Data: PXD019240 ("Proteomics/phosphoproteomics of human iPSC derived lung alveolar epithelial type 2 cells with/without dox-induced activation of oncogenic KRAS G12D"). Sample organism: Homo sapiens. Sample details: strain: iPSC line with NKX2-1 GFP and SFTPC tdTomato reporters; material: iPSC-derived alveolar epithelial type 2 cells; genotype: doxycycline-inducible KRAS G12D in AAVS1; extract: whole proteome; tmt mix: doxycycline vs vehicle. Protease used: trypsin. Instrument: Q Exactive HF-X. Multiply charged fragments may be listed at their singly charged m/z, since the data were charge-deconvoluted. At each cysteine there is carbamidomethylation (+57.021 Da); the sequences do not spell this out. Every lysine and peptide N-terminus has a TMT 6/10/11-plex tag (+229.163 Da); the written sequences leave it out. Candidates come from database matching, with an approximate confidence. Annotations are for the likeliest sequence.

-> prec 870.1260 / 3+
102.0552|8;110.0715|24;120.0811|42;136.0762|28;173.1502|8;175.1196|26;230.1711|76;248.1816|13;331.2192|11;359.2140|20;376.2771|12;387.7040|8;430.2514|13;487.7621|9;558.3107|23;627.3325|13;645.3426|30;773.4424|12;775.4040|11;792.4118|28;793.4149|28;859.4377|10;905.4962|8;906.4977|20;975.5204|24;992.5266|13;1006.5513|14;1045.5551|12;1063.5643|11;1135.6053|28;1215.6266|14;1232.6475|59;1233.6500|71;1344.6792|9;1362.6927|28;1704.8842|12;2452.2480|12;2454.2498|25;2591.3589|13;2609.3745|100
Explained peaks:
- imm. E, 102.0552
- imm. F, 120.0811
- y1, 175.1196
- whole tag, 230.1711
- a1, 331.2192
- b1, 359.2140
- b2, 430.2514
- b3, 558.3107
- b4-H2O, 627.3325
- b4, 645.3426
- b5, 792.4118
- b5 iso1, 793.4149
- b6, 905.4962
- b7, 992.5266
- y7, 1006.5513
- b8-H2O, 1045.5551
- b8, 1063.5643
- y9-NH3, 1215.6266
- y9, 1232.6475
- y9 iso1, 1233.6500
Peptide candidates:
- EAQSFISAAIEPESGKSNER - confident
Modifications: only the fixed ones; Calculated monoisotopic mass: 2607.3546 Da; Matched intensity: 56%; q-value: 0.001; Neutral mass: 2607.356 Da; Order not shown by the fragments: A9-E11, P12-E13, S14-E19